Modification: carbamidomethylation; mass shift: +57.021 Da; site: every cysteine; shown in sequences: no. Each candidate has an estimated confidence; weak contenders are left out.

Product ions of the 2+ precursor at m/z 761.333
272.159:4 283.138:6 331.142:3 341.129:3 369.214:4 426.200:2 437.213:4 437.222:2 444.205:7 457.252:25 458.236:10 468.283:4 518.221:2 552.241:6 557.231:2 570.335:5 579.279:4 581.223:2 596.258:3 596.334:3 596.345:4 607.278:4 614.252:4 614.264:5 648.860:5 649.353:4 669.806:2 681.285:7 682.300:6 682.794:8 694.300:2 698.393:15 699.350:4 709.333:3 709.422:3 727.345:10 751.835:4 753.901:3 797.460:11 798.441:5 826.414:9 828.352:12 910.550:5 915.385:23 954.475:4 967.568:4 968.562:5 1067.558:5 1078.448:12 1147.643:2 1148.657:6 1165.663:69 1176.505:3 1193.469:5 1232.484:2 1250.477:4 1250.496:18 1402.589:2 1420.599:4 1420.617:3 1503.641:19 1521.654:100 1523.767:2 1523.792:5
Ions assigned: 272.159 b3, 426.200 b5-H2O, 437.213 y3, 444.205 b5, 552.241 y4, 579.279 a6, 607.278 b6, 681.285 y5, 682.300 y11(2+), 694.300 b7, 828.352 y6, 915.385 y7, 1078.448 y8, 1193.469 y9, 1232.484 y10-H2O, 1250.496 y10, 1402.589 y12-H2O, 1420.599 y12, 1521.654 p
Putative peptide: TGIGDYSFEDFDR
How sure: near certain
Chemical formula: C67H92N16O25
Calculated mass: 1520.6420 Da
Bonds covered: 10 of 12
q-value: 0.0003
Neutral mass: 1520.651 Da
Residues whose order the peaks leave open: F11-R13

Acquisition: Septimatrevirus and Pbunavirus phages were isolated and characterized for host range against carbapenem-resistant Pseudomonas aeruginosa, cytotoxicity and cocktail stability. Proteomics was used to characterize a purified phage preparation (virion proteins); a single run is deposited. Protein cleavage by trypsin. Instrument of acquisition: timsTOF HT.